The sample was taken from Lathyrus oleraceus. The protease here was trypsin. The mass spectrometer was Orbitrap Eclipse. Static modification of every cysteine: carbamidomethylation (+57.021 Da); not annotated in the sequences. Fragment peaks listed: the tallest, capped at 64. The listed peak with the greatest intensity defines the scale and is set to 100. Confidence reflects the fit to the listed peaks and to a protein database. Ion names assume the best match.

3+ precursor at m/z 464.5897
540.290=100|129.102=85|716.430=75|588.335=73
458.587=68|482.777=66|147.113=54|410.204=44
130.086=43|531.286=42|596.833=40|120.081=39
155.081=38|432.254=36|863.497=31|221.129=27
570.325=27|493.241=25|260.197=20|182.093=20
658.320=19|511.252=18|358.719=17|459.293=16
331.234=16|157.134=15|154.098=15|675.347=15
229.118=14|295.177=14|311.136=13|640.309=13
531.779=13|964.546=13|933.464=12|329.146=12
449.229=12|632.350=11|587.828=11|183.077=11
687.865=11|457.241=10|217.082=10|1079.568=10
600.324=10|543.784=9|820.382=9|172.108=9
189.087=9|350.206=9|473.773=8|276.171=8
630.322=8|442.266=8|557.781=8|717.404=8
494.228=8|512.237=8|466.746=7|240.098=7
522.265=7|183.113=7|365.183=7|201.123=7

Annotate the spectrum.
y_1 +K (147.113) | y_2 +L (260.197) | y_3 +A (331.234) | y_4 +Q (459.293) | y_5 +E (588.335) | y_6 +K (716.430) | y_6^2 (358.719) | y_7 +F (863.497) | y_7^2 (432.254) | y_8 +T (964.546) | y_8^2 (482.777) | y_9 +D (1079.568) | y_9^2 (540.290) | y_10^2 +L (596.833) | y_11^2 +A (632.350) | b_8 (933.464) | y_1-18 (129.102) | y_1-17 (130.086) | y_4-17 (442.266) | y_5-18 (570.325) | y_6-17^2 (350.206) | y_8-18^2 (473.773) | y_9-18^2 (531.286) | y_9-17^2 (531.779) | y_10-18^2 (587.828) | b_2-18 (182.093) | b_2-17 (183.077) | b_3-18 (295.177) | b_4-18 (410.204) | b_5-18 (511.252) | b_5-17 (512.237) | b_6-18 (658.320) | b_9-18^2 (522.265) | b_10-18^2 (557.781) | a_2 (172.108) | parent-18^3 (458.587) | internal DT-28 (189.087) | internal LD-28 (201.123) | internal DT (217.082) | internal LD (229.118) | internal FK (276.171) | internal EQA-18 (311.136) | internal EQA (329.146) | internal KEQA (457.241) | imm. F (120.081)

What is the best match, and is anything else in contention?
QALDTFKEQALK [confident]